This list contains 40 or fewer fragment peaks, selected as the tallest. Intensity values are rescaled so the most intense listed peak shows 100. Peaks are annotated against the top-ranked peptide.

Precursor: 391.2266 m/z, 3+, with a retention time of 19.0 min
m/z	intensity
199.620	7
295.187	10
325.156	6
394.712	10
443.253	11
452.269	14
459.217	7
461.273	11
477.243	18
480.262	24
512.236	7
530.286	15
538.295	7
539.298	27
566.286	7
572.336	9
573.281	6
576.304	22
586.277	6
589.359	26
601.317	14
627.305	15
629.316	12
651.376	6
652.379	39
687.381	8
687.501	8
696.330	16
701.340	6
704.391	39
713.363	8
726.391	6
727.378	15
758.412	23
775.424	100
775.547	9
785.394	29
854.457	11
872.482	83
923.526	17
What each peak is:
- 295.187: y5^2
- 443.253: y4-18
- 459.217: int. DKTN
- 461.273: y4
- 480.262: y9^2
- 572.336: y5-17
- 589.359: y5
- 627.305: int. PADKTN
- 704.391: y6
- 758.412: y7-17
- 775.424: y7
- 854.457: y8-18
- 872.482: y8
Suggested sequence: VLSPADKTNVK, 99%
Calculated mass: 1170.6608 Da
Intensity explained: 52%
Organism: Homo sapiens
Neutral mass: 1170.658 Da
Order taken from the database: V1-L2, T8-K11

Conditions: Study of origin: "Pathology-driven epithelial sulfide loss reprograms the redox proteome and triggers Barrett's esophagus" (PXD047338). The biological source of the sample is Homo sapiens. Recorded for this sample: material: esophageal biopsy. For digestion, trypsin was used. Mass spectrometer: timsTOF Pro 2.